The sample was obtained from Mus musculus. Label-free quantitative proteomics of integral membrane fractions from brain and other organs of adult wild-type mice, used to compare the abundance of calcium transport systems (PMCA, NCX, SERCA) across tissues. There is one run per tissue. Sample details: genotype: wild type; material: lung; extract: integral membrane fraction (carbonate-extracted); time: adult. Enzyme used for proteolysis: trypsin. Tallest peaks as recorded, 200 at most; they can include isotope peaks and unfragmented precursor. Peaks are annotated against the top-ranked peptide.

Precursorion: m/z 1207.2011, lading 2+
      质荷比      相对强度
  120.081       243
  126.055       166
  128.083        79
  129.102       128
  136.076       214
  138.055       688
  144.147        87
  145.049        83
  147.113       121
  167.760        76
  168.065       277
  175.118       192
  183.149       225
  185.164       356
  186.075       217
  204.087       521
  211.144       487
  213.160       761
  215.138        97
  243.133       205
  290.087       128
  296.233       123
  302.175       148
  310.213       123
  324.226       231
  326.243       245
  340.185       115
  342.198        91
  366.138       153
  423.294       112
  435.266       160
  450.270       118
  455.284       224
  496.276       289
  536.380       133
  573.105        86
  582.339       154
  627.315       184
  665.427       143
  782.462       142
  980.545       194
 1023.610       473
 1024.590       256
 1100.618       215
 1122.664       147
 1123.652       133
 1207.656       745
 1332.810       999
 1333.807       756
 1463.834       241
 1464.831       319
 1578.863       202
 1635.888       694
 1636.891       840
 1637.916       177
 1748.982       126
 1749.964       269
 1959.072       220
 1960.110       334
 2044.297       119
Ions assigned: y1 +R = 175.12, y3 +FL = 435.27, y4 +F = 582.34, y6 +SI = 782.46, y9 +GAL = 1023.61, y10 +V = 1122.66, y12 +PL = 1332.81, y13 +M = 1463.83, y14 +D = 1578.86, y15 +G = 1635.89, y16 +I = 1748.98, y18 +PL = 1959.07, b2 +VI = 213.16, b3 +L = 326.24, b4 +E = 455.28, b6 +PL = 665.43, a2 = 185.16, internal PLV = 310.21, internal PLI = 324.23, internal LEP = 340.19, internal PLIGD = 496.28, internal PLIGDM = 627.32, immonium F = 120.08, y12+i = 1333.81, y13+i = 1464.83, y15+i = 1636.89
Shortlist: {"VILEPLIGDMPLVGALSIFFLR": "99%"}
PTMs: none | Mass error: +0.9 ppm | Explained intensity: 54% | Cleavages seen: 14 of 21 | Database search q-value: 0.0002 | Protein match: Extended synaptotagmin-2 (Esyt2, Q3TZZ7) | Measured neutral mass: 2412.388 Da | Residues the ladder does not order: V1-I2, P5-L6, P11-L12, G14-L16, S17-I18, F20-L21